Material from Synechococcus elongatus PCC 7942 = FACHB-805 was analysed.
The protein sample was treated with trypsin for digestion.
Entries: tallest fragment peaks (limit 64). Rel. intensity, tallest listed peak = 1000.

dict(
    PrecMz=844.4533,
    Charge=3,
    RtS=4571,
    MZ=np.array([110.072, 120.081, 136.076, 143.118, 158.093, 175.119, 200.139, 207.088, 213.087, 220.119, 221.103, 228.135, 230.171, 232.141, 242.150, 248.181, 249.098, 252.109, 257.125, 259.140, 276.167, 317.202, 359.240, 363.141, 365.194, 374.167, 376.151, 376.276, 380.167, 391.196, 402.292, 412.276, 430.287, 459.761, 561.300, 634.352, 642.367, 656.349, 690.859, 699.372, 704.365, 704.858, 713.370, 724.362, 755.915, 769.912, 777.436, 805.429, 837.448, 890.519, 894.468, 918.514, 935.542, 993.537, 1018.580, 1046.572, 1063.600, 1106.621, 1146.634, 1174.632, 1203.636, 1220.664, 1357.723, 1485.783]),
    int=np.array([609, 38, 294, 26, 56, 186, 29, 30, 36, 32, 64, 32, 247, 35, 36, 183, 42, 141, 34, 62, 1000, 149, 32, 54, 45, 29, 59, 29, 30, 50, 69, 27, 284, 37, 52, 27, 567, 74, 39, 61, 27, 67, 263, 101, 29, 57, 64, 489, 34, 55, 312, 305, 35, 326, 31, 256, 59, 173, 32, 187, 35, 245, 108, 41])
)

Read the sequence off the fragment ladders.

The precursor at m/z 844.4533, charge 3+, has a neutral mass of 2530.338 Da.

y series | from C-terminus | start H2O + H+ (19.018):
y1 175.119: +156.101 = R
y2 276.167: +101.048 = T
y3 391.196: +115.029 = D
y5 561.300: +170.104 = a gap that fits A + V, or G + L/I (order open)
y6 724.362: +163.062 = Y
y7 837.448: +113.086 = L/I
y8 894.468: +57.020 = G
y9 993.537: +99.069 = V
y10 1106.621: +113.084 = L/I
y11 1220.664: +114.043 = N
y12 1357.723: +137.059 = H
y13 1485.783: +128.060 = Q
Step from the final y ion to the whole peptide (MH+): 1045.56 = a gap of unknown composition

b-ion series, N-terminus onward, starting at 1.007 (a proton):
b1 317.202: +316.195 = S with the terminal +229.16
b2 430.287: +113.085 = L/I
b4 642.367: +212.080 = a gap that fits D + P (order open)
b5 805.429: +163.062 = Y
b6 918.514: +113.085 = L/I
b7 1046.572: +128.058 = Q
b8 1174.632: +128.060 = Q

The steps fix (+229.16)-SL[gap 212.080]YLQQHNLVGLY[gap 170.104]DTR, where a mass stands for residues that they leave open. I and L are not distinguished.

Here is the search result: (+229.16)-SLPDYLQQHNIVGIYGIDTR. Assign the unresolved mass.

212.080 = PD (calculated 212.080)
170.104 = GI (calculated 170.106)
Total: 2530.338 Da calculated, 2530.338 Da from the precursor.

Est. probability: 0.99
Assigned peaks: 110.07 immonium H, 136.08 immonium Y, 158.09 y1-NH3, 175.12 y1, 200.14 internal NI-CO, 213.09 internal PD, 228.14 internal NI, 230.17 cleaved tag, 242.15 internal LQ, 252.11 internal HN, 257.13 internal QQ, 259.14 y2-NH3, 276.17 y2, 317.20 b1, 365.19 internal HNI, 374.17 y3-NH3, 376.15 internal PDY, 380.17 internal QHN, 391.20 y3, 402.29 a2, 412.28 b2-H2O, 430.29 b2, 561.30 y5, 642.37 b4, 656.35 b9++, 704.37 b10-H2O++, 704.86 b10-NH3++, 713.37 b10++, 724.36 y6, 769.91 b11++, 777.44 a5, 805.43 b5, 837.45 y7, 890.52 a6, 894.47 y8, 918.51 b6, 993.54 y9, 1018.58 a7, 1046.57 b7, 1106.62 y10, 1146.63 a8, 1174.63 b8, 1203.64 y11-NH3, 1220.66 y11, 1357.72 y12, 1485.78 y13